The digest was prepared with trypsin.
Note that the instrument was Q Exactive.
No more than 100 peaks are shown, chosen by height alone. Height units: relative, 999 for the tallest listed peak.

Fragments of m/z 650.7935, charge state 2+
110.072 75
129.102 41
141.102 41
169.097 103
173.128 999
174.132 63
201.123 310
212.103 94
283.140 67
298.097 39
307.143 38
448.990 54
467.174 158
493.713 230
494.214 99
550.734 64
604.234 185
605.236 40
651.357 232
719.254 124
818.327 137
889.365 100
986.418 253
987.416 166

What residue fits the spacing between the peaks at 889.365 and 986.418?
Gap 97.053: proline (P), residue mass 97.053.

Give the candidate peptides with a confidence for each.
SINPAVDHC(+57.02)C(+57.02)K (prob. 99%)

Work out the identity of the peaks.
- immonium H, 110.072
- y1-H2O, 129.102
- int. PA-CO, 141.102
- int. PA, 169.097
- a2, 173.128
- a2 isotope, 174.132
- b2, 201.123
- int. NP, 212.103
- int. NPA, 283.140
- int. HC(+57.02), 298.097
- y2, 307.143
- y3, 467.174
- y8^2+, 493.713
- y8^2+ isotope, 494.214
- y9^2+, 550.734
- y4, 604.234
- y4 isotope, 605.236
- y5, 719.254
- y6, 818.327
- y7, 889.365
- y8, 986.418
- y8 isotope, 987.416

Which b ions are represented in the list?
b2.

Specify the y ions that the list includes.
y2, y3, y4, y5, y6, y7, y8 and y9.